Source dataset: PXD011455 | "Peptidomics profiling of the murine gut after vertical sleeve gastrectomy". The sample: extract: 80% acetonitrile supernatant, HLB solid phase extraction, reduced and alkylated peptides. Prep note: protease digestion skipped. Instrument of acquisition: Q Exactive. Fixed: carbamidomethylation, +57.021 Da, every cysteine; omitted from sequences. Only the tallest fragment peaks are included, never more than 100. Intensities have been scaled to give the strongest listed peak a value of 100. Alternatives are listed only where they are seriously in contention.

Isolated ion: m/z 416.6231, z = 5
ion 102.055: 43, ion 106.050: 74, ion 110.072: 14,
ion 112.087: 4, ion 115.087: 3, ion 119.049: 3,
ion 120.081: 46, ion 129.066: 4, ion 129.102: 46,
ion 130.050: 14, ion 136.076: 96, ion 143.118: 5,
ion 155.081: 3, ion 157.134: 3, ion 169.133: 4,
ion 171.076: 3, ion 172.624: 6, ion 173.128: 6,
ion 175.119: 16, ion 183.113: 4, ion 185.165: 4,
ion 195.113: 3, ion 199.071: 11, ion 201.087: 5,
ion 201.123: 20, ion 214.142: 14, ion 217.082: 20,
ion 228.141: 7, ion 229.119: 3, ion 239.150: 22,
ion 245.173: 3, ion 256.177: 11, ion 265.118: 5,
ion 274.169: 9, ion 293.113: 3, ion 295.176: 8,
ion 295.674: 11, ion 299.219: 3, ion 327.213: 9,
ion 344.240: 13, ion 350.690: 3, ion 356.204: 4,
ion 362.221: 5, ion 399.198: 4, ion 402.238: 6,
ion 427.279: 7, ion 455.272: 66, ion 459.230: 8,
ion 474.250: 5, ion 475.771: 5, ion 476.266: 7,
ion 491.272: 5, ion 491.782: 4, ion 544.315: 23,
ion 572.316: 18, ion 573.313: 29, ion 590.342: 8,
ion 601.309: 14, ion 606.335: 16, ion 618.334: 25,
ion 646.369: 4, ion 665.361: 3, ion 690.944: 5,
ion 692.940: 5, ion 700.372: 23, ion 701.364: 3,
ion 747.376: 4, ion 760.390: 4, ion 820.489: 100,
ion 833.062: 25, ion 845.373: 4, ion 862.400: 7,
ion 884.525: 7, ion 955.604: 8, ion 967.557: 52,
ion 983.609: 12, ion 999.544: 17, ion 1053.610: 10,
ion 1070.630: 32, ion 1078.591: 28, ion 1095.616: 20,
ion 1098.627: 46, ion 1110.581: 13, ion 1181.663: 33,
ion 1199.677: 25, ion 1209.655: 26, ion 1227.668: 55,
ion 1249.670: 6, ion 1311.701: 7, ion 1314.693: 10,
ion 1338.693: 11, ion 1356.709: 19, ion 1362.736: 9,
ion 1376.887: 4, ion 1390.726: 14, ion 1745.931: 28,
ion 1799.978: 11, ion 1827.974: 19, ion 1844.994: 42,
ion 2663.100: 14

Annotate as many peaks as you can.
136.076 immonium Y, 106.050 y_1, 455.272 b_4, 120.081 b_2-NH3++, 102.055 immonium E, 1844.994 b_16, 1745.931 b_15, 618.334 b_5, 1199.677 y_11-H2O, 700.372 b_12-H2O++, 239.150 b_2-NH3, 217.082 y_2-H2O, 1827.974 b_16-NH3, 601.309 b_5-NH3, 256.177 b_2, 1314.693 y_12-H2O, 327.213 b_3, 590.342 a_5, 427.279 a_4, 228.141 b_4++, 862.400 b_7, 356.204 int(RAQ), 112.087 immonium R-NH3, 747.376 b_6, 845.373 b_7-NH3, 299.219 a_3

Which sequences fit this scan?
#1 VRAQYEDIARKSKAEVES: confident

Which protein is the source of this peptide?
Keratin, type II cytoskeletal 4 (Krt4, P07744), residues 320 to 337.